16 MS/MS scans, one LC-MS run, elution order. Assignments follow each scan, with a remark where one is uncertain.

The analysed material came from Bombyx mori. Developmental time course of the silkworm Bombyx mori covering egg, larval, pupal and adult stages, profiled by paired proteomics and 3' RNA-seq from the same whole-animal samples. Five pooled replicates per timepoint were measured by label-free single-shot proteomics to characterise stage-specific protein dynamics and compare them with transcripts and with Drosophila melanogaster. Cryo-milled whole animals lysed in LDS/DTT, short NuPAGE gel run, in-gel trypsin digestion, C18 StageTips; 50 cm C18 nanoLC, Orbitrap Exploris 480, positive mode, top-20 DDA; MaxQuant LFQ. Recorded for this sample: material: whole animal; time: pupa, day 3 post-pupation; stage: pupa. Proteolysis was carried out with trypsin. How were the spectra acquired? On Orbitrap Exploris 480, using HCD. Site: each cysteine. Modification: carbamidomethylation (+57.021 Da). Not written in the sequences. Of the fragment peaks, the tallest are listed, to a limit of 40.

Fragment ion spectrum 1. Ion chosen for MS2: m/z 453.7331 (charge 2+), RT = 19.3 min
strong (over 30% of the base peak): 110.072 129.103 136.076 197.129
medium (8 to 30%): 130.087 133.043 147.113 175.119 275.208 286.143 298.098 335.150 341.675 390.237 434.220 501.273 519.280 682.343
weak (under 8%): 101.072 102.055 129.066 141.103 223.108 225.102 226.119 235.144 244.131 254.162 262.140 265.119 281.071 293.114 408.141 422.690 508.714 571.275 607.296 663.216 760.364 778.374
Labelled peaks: [(101.072, "imm(Q)"), (102.055, "imm(E)"), (129.103, "y1-H2O"), (130.087, "y1-NH3"), (136.076, "imm(Y)"), (147.113, "y1"), (197.129, "a2"), (244.131, "internal DK"), (265.119, "internal YE-CO"), (275.208, "y2"), (293.114, "internal YE"), (341.675, "y5^2+"), (390.237, "y3"), (408.141, "internal YED"), (501.273, "y4-H2O"), (519.280, "y4"), (682.343, "y5"), (760.364, "b6")]
Candidates, best first:
#1 [-17.0265]-QIYEDKK | confident
Theoretical neutral mass: 905.4494 Da
Precursor mass error: +2.4 ppm
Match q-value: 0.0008
Precursor neutral mass: 905.452 Da
Order taken from the database: Q1-I2

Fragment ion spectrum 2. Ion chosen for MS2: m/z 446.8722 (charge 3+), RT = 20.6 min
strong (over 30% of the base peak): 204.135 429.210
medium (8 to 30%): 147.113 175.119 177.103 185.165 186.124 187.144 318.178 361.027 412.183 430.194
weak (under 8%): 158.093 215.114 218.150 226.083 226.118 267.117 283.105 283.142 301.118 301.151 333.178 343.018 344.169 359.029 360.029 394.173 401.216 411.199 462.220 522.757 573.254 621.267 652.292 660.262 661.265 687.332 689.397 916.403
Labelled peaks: [(147.113, "y1"), (267.117, "a2"), (333.178, "y3"), (344.169, "y6^2+"), (430.194, "b7-H2O^2+"), (462.220, "y4"), (522.757, "y9^2+"), (573.254, "y5-NH3"), (687.332, "y6"), (916.403, "y8")]
Candidates, best first:
#1 MYKDNPQEGEK | confident
Theoretical neutral mass: 1337.5922 Da
Precursor mass error: +1.9 ppm
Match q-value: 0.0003
Precursor neutral mass: 1337.595 Da
Order taken from the database: M1-Y2, D4-N5, P6-Q7, G9-E10

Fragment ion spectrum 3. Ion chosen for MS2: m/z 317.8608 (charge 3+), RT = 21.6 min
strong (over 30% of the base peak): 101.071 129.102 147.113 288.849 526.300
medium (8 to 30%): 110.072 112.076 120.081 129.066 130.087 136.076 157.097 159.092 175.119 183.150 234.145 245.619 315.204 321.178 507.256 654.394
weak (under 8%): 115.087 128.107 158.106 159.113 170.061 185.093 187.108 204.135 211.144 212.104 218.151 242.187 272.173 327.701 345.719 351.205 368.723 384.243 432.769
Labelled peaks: [(129.102, "y1-H2O"), (130.087, "y1-NH3"), (147.113, "y1"), (157.097, "a2"), (158.106, "y3^2+"), (185.093, "b2"), (218.151, "y2"), (288.849, "y8^3+"), (315.204, "y3"), (327.701, "y6^2+"), (384.243, "y7^2+"), (432.769, "y8^2+"), (526.300, "y5"), (654.394, "y6")]
Candidates, best first:
#1 SPIKPNPAK | confident
Theoretical neutral mass: 950.5549 Da
Precursor mass error: +5.9 ppm
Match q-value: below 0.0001
Precursor neutral mass: 950.561 Da
Order taken from the database: P5-N6

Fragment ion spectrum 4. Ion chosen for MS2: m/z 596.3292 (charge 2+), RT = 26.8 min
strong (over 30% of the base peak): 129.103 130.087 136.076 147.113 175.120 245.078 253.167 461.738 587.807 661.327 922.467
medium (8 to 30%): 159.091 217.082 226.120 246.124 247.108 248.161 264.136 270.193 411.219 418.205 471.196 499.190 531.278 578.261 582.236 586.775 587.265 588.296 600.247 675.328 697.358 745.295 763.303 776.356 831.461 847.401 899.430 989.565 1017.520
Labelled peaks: [(159.091, "imm(W)"), (175.120, "y1"), (226.120, "internal PQ"), (253.167, "b2-NH3"), (270.193, "b2"), (461.738, "y7^2+"), (531.278, "y8-NH3^2+"), (697.358, "y5"), (831.461, "b7"), (922.467, "y7")]
Candidates, best first:
#1 LRPQHAQWR | confident
Theoretical neutral mass: 1190.6421 Da
Precursor mass error: +1.5 ppm
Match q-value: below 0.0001
Precursor neutral mass: 1190.644 Da
Order taken from the database: L1-R2, P3-Q4, H5-Q7

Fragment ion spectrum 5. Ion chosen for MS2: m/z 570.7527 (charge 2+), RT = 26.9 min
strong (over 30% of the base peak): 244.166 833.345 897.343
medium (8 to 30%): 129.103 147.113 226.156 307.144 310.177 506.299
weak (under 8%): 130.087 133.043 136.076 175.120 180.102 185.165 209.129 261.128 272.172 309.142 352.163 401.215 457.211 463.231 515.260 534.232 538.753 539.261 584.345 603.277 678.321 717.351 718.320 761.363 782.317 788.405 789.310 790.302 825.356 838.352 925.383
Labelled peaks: [(129.103, "y1-H2O"), (130.087, "y1-NH3"), (147.113, "y1"), (226.156, "y2-H2O"), (244.166, "y2"), (534.232, "internal DRFD"), (538.753, "precursor-CH4SO^2+"), (603.277, "y5-H2O"), (718.320, "b6-CH4SO"), (782.317, "b6"), (833.345, "b7-CH4SO"), (897.343, "b7")]
Candidates, best first:
#1 TM[+15.9949]DRFDDPK | probable
Theoretical neutral mass: 1139.4917 Da
Precursor mass error: -0.8 ppm
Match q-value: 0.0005
Precursor neutral mass: 1139.491 Da
Order taken from the database: T1-D6
Looks chimeric with: ESSCYNPER/2 at m/z 571.23, with y1 175.120, y3 401.215, y4 515.260, y5 678.321, y6 838.352, y7 925.383

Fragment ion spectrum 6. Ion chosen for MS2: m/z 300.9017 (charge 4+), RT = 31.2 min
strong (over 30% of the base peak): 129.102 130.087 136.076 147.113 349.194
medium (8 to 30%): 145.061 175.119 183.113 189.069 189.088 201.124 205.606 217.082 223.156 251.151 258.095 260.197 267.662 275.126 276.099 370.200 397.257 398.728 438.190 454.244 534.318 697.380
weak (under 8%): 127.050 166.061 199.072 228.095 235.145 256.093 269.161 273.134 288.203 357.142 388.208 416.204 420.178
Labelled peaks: [(127.050, "internal GS-H2O"), (129.102, "y1-H2O"), (130.087, "y1-NH3"), (136.076, "imm(Y)"), (145.061, "internal GS"), (147.113, "y1"), (189.069, "b2"), (189.088, "internal SE-CO"), (199.072, "internal SE-H2O"), (217.082, "internal SE"), (223.156, "internal HL-CO"), (251.151, "internal HL"), (260.197, "y2"), (267.662, "y4^2+"), (275.126, "internal HH"), (276.099, "b3"), (349.194, "y5^2+"), (388.208, "internal HHL"), (397.257, "y3"), (398.728, "y6^2+"), (438.190, "internal YHH"), (454.244, "y7-H2O^2+"), (534.318, "y4"), (697.380, "y5")]
Candidates, best first:
#1 MGSEVYHHLK | confident
Theoretical neutral mass: 1199.5757 Da
Precursor mass error: +1.6 ppm
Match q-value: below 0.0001
Precursor neutral mass: 1199.578 Da
Order taken from the database: M1-G2

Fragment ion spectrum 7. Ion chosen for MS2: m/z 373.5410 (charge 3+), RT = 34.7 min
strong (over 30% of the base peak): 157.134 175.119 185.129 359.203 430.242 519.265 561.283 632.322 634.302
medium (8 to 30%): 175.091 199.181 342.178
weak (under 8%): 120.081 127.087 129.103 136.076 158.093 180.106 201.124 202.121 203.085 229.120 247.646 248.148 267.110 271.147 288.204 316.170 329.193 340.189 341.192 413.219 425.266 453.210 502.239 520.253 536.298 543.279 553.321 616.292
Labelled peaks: [(158.093, "y1-NH3"), (175.119, "y1"), (267.110, "b2"), (288.204, "y2"), (425.266, "y3"), (453.210, "b4"), (536.298, "y4-NH3"), (553.321, "y4")]
Candidates, best first:
#1 HEVSLQHLR | probable
Theoretical neutral mass: 1117.5992 Da
Precursor mass error: +1.7 ppm
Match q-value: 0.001
Precursor neutral mass: 1117.601 Da
Order taken from the database: H1-E2, V3-S4

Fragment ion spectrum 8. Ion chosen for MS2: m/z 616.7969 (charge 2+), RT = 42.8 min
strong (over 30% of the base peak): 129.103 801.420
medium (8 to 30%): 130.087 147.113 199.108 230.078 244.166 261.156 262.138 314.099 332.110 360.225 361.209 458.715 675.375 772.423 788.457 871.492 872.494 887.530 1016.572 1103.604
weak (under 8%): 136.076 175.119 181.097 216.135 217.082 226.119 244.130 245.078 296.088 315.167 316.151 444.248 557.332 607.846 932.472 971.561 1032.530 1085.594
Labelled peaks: [(129.103, "y1-H2O"), (130.087, "y1-NH3"), (147.113, "y1"), (230.078, "b2"), (360.225, "y4"), (932.472, "y10")]
Candidates, best first:
#1 DNAGSDELAAAAK | probable
Theoretical neutral mass: 1231.5681 Da
Precursor mass error: +9.1 ppm
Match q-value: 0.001
Precursor neutral mass: 1231.579 Da
Order taken from the database: D1-N2, G4-A9
Looks chimeric with: KSEVITNVVNK/2 at m/z 615.86, with b2 216.135, y2 261.156, b4 444.248, b5 557.332, b7 772.423, b8 871.492

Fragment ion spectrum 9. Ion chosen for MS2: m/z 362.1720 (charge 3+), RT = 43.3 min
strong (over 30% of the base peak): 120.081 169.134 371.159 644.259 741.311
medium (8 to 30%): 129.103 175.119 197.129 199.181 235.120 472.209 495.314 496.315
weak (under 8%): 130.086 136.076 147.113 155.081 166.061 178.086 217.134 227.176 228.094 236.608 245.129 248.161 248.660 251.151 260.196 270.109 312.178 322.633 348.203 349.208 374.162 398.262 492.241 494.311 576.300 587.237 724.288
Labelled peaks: [(120.081, "imm(F)"), (155.081, "internal PG"), (169.134, "internal PV-CO"), (175.119, "y1"), (197.129, "internal PV"), (217.134, "a2"), (228.094, "y3-NH3^2+"), (236.608, "y3^2+"), (245.129, "b2"), (270.109, "internal PGD"), (312.178, "y2"), (322.633, "y5^2+"), (371.159, "y6^2+"), (472.209, "y3"), (587.237, "y4"), (644.259, "y5"), (724.288, "y6-NH3"), (741.311, "y6")]
Candidates, best first:
#1 FPVPGDCHR | confident
Theoretical neutral mass: 1083.4920 Da
Precursor mass error: +2.0 ppm
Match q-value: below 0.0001
Precursor neutral mass: 1083.494 Da
Order taken from the database: F1-P2

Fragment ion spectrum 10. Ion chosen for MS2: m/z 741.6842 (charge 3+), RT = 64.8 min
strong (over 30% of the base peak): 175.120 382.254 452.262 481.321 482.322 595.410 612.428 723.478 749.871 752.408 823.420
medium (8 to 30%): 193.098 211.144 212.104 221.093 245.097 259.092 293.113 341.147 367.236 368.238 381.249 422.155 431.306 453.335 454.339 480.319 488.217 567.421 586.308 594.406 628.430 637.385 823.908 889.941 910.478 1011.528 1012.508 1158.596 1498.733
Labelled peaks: [(341.147, "internal PNE"), (422.155, "internal YEE"), (452.262, "y4"), (488.217, "internal EFPN"), (637.385, "y6"), (749.871, "y14^2+"), (752.408, "y7"), (910.478, "y9"), (1011.528, "y10"), (1158.596, "y11"), (1498.733, "y14")]
Candidates, best first:
#1 VGYEEFPNEFTSADGKPAHK | probable
Theoretical neutral mass: 2222.0280 Da
Precursor mass error: +1.2 ppm
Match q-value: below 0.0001
Precursor neutral mass: 2222.031 Da
Order taken from the database: V1-F6, P7-E9, S12-A13, G15-K16, P17-K20

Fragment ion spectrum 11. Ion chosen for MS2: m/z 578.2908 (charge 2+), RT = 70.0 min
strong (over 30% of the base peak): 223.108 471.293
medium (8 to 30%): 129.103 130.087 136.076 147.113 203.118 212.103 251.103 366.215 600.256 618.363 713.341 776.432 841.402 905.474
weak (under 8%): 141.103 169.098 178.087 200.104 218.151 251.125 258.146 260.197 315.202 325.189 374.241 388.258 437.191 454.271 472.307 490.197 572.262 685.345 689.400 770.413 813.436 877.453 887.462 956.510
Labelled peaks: [(129.103, "y1-H2O"), (130.087, "y1-NH3"), (136.076, "imm(Y)"), (147.113, "y1"), (212.103, "internal PN"), (223.108, "a2"), (251.103, "b2"), (260.197, "y2"), (325.189, "internal PNL"), (374.241, "y3"), (454.271, "y4-NH3"), (471.293, "y4"), (618.363, "y5"), (689.400, "y6"), (776.432, "y7"), (887.462, "y8-H2O"), (905.474, "y8")]
Candidates, best first:
#1 SYESAFPNLK | confident
Theoretical neutral mass: 1154.5608 Da
Precursor mass error: +5.4 ppm
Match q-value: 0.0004
Precursor neutral mass: 1154.567 Da
Order taken from the database: S1-Y2

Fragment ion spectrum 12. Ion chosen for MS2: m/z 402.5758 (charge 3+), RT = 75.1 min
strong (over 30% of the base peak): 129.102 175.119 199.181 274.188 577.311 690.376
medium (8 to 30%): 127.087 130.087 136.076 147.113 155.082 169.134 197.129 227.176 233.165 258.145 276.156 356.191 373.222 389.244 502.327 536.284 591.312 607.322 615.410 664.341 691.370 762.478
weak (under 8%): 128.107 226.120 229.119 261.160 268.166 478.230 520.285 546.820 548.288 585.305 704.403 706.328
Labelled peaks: [(129.102, "y1-H2O"), (130.087, "y1-NH3"), (147.113, "y1"), (258.145, "y2-H2O"), (276.156, "y2"), (389.244, "y3"), (478.230, "internal SDKF"), (502.327, "y4"), (546.820, "y9^2+"), (591.312, "b5"), (615.410, "y5"), (704.403, "b6"), (762.478, "y6")]
Candidates, best first:
#1 ISDKFILLEK | confident
Theoretical neutral mass: 1204.7067 Da
Precursor mass error: -1.0 ppm
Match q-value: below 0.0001
Precursor neutral mass: 1204.706 Da
Order taken from the database: S2-K4

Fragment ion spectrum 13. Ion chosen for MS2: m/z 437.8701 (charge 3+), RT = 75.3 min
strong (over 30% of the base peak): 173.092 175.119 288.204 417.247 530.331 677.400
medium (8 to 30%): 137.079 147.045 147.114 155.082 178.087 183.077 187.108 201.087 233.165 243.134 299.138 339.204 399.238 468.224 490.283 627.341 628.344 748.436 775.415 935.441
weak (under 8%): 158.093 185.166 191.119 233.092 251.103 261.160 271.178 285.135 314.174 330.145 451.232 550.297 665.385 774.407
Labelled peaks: [(158.093, "y1-NH3"), (175.119, "y1"), (251.103, "a2"), (314.174, "y5^2+"), (490.283, "y4"), (627.341, "y5"), (774.407, "y6")]
Candidates, best first:
#1 YDVCFHMLAR | probable
Theoretical neutral mass: 1310.5900 Da
Precursor mass error: -1.2 ppm
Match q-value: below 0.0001
Precursor neutral mass: 1310.588 Da
Order taken from the database: Y1-C4, M7-A9

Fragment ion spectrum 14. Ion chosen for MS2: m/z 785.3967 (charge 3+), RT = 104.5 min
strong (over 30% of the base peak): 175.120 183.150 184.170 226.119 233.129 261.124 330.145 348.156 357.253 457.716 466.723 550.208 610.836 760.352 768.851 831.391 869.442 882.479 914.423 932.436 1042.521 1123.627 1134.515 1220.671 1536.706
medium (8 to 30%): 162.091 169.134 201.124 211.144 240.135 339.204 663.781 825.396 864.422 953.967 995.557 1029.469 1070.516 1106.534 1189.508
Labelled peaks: [(183.150, "internal PI-CO"), (201.124, "internal LS"), (211.144, "internal PI"), (226.119, "internal QP"), (339.204, "internal QPL"), (357.253, "y3"), (457.716, "b8-H2O^2+"), (466.723, "b8^2+"), (550.208, "b4"), (610.836, "y11^2+"), (760.352, "b6"), (831.391, "b7"), (882.479, "y7"), (914.423, "b8-H2O"), (932.436, "b8"), (995.557, "y8"), (1070.516, "b10-CH4SO"), (1123.627, "y10"), (1134.515, "b10"), (1220.671, "y11")]
Candidates, best first:
#1 MRDM[+15.9949]PIATMAPGALSFYQPLK | possible
#2 M[+15.9949]RDMPIATMAPGALSFYQPLK | unlikely
Precursor neutral mass: 2353.168 Da

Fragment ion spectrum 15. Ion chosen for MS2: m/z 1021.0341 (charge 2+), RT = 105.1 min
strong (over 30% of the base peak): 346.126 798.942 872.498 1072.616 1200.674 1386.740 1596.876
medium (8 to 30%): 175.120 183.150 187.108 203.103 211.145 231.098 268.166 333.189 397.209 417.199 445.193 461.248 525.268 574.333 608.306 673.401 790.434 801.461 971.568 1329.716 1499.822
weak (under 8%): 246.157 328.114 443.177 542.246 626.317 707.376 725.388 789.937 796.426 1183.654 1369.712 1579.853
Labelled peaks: [(175.120, "y1"), (183.150, "internal PL-CO"), (203.103, "a2"), (211.145, "internal PL"), (231.098, "b2"), (246.157, "y2"), (268.166, "internal PLG"), (328.114, "b3-H2O"), (333.189, "y3"), (346.126, "b3"), (397.209, "internal PLGE"), (417.199, "a4"), (445.193, "b4"), (461.248, "y4"), (525.268, "internal PLGEQ"), (542.246, "b5"), (574.333, "y5"), (626.317, "internal PLGEQT"), (673.401, "y6"), (789.937, "y15-H2O^2+"), (790.434, "y15-NH3^2+"), (798.942, "y15^2+"), (801.461, "y7"), (872.498, "y8"), (971.568, "y9"), (1072.616, "y10"), (1183.654, "y11-NH3"), (1200.674, "y11"), (1329.716, "y12"), (1369.712, "y13-NH3"), (1386.740, "y13"), (1499.822, "y14"), (1579.853, "y15-NH3"), (1596.876, "y15")]
Candidates, best first:
#1 TEDVPLGEQTVAQVLQSAR | confident
Theoretical neutral mass: 2040.0487 Da
Precursor mass error: +2.4 ppm
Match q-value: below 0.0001
Precursor neutral mass: 2040.054 Da
Order taken from the database: T1-E2

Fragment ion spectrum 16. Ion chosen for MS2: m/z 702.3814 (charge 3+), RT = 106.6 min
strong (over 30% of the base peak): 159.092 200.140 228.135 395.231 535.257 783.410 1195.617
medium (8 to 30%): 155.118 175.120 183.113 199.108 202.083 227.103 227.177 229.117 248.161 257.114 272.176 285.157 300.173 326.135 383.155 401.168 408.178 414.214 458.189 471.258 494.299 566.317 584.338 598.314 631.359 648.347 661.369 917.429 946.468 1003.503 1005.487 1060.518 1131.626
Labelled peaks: [(159.092, "imm(W)"), (199.108, "internal PE-CO"), (200.140, "a2"), (227.103, "internal PE"), (227.177, "internal IL"), (228.135, "b2"), (272.176, "internal IW-CO"), (285.157, "internal NLG"), (300.173, "internal IW"), (414.214, "b3"), (471.258, "y5-CH4SO"), (535.257, "y5"), (566.317, "y11-CH4SO^2+"), (584.338, "y6-CH4SO"), (598.314, "y11^2+"), (648.347, "y6"), (661.369, "internal PEAHIL"), (1131.626, "y11-CH4SO"), (1195.617, "y11")]
Candidates, best first:
#1 NIWLNLGVPEAHILPGSM[+15.9949]K | probable
Theoretical neutral mass: 2104.1139 Da
Precursor mass error: +4.0 ppm
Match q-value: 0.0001
Precursor neutral mass: 2104.122 Da
Order taken from the database: N1-I2, L4-V8, P9-I13, P15-K19